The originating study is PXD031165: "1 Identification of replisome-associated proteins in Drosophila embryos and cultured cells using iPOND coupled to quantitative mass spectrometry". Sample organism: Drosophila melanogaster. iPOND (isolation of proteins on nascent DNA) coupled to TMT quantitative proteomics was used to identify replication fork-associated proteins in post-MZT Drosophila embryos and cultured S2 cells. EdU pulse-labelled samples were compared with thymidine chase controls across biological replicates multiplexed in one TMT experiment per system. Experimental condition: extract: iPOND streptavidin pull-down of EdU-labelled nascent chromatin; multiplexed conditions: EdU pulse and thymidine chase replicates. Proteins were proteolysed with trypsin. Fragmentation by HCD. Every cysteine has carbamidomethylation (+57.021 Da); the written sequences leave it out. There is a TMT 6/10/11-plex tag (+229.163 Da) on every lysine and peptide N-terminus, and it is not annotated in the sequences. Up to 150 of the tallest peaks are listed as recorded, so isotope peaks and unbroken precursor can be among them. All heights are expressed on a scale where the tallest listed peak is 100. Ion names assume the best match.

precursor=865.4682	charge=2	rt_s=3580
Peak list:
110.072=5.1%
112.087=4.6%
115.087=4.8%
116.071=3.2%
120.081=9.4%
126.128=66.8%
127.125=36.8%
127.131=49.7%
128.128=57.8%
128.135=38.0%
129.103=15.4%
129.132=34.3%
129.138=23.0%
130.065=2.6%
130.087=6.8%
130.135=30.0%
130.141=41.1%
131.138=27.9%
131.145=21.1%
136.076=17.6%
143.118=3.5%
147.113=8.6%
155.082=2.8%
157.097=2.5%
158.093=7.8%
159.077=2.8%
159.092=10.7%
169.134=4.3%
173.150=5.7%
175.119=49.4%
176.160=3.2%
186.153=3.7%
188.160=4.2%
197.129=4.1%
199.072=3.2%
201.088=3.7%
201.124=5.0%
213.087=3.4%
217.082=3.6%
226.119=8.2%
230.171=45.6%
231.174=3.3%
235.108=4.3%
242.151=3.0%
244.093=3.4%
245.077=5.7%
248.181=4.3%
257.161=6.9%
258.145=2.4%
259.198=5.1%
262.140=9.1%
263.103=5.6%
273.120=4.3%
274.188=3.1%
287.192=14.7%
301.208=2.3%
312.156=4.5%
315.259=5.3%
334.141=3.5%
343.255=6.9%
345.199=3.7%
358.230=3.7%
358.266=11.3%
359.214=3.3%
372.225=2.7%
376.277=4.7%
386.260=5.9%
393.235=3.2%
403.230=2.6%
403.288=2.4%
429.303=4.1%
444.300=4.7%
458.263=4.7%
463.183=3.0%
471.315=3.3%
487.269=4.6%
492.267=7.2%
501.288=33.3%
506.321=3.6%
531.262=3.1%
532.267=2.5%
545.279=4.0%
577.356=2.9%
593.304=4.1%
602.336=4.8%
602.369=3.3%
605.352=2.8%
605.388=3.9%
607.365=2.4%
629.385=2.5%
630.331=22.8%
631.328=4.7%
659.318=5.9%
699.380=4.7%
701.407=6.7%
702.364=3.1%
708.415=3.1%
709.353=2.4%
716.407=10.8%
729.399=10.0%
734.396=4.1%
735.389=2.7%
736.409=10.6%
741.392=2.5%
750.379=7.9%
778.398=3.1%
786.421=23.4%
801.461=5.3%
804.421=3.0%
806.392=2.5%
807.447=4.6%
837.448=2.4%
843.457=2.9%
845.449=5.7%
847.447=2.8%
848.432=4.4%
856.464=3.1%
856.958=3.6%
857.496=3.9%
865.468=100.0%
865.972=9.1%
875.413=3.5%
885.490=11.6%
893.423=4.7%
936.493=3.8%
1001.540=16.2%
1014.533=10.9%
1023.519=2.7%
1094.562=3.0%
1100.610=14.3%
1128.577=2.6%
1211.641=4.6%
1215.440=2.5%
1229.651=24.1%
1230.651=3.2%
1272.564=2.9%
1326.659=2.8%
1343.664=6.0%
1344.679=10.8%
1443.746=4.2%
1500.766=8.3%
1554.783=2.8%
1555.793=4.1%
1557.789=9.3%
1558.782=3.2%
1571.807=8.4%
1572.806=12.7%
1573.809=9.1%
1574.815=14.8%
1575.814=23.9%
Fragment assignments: y_1 = 175.119, y_2 = 274.188, y_6 = 602.369, y_7 = 716.407, y_8 = 845.449, y_10 = 1001.540, y_11 = 1100.610, y_12 = 1229.651, y_13 = 1344.679, y_14 = 1443.746, b_1 = 287.192, b_2 = 386.260, b_3 = 501.288, b_4 = 630.331, b_5 = 729.399, b_6 = 786.421, b_7 = 885.490, b_8 = 1014.533, b_9 = 1128.577, b_12 = 1343.664, y_1-NH3 = 158.093, y_2-NH3 = 257.161, y_7-NH3 = 699.380, y_10-H2O++ = 492.267, y_12-H2O = 1211.641, a_1 = 259.198, a_2 = 358.266, a_4 = 602.336, a_5 = 701.407, a_7 = 857.496, precursor-H2O++ = 856.464, precursor-NH3++ = 856.958, precursor++ = 865.468, int(VG-CO) = 129.103, int(VG) = 157.097, int(GT) = 159.077, int(DE-CO) = 217.082, int(EN) = 244.093, int(DE) = 245.077, int(NGT) = 273.120, Imm-R-NH3 = 112.087, tag ion = 230.171, reporter ion = 126.128, reporter ion = 127.125, reporter ion = 127.131, reporter ion = 128.128, reporter ion = 128.135, reporter ion = 129.132, reporter ion = 129.138, reporter ion = 130.135, reporter ion = 130.141, reporter ion = 131.138, reporter ion = 131.145, tag ion isotope = 231.174, precursor++ isotope = 865.972, y_12 isotope = 1230.651
Proposed sequence: GVDEVGVENGTGIVR [firm]
Elemental formula: C70[13C]4H125N20[15N]O26
Calculated monoisotopic mass: 1728.9209 Da
Error: +0.5 ppm
From protein: GDP-mannose 4,6 dehydratase (Gmd, Q9VMW9)
Position in protein: 325-339
Residues whose order the peaks leave open: G10-G12